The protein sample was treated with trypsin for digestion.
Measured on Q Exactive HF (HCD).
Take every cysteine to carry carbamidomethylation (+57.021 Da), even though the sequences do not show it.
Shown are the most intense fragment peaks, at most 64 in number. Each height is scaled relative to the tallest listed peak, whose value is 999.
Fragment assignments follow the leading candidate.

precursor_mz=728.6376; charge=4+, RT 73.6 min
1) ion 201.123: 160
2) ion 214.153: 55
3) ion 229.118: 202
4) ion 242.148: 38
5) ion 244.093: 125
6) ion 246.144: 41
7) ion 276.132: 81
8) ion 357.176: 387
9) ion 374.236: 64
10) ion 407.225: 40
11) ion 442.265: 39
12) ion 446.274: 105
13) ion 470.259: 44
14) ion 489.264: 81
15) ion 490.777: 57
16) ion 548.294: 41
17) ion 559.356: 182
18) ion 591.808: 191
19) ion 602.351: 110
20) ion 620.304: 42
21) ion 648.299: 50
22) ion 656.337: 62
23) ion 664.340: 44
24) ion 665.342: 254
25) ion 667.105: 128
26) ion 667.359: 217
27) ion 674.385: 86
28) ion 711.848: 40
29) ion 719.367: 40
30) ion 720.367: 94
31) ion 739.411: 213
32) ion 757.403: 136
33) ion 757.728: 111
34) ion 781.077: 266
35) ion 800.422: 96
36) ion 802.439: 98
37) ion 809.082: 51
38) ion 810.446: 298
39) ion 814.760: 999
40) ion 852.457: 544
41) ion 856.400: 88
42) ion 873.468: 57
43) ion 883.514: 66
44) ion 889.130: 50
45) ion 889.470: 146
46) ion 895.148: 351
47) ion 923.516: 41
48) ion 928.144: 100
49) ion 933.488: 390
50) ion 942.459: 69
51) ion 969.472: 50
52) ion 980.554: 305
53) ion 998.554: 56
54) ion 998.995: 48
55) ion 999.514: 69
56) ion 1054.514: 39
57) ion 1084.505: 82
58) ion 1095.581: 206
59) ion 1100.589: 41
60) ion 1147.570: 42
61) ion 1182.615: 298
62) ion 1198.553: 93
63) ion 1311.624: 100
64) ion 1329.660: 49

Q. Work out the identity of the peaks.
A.
446.27  y4
559.36  y5
674.39  y6
802.44  y7
873.47  y8
1100.59  y10
800.42  y14++
757.40  y20+++
781.08  y21+++
814.76  y22+++
852.46  y23+++
895.15  y24+++
933.49  y25+++
229.12  b2
357.18  b3
470.26  b4
201.12  a2
442.27  a4
214.15  QL-CO internal
242.15  QL internal
244.09  DQ internal

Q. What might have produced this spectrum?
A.
#1 LDQLTANSARLEVERDNLAQDLATVR 0.99

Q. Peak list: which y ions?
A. y4, y5, y6, y7, y8, y10, y14, y20, y21, y22, y23, y24 and y25.

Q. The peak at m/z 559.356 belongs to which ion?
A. For m/z 559.356, the assignment is y5: the last 5 residues (LATVR), charge 1+.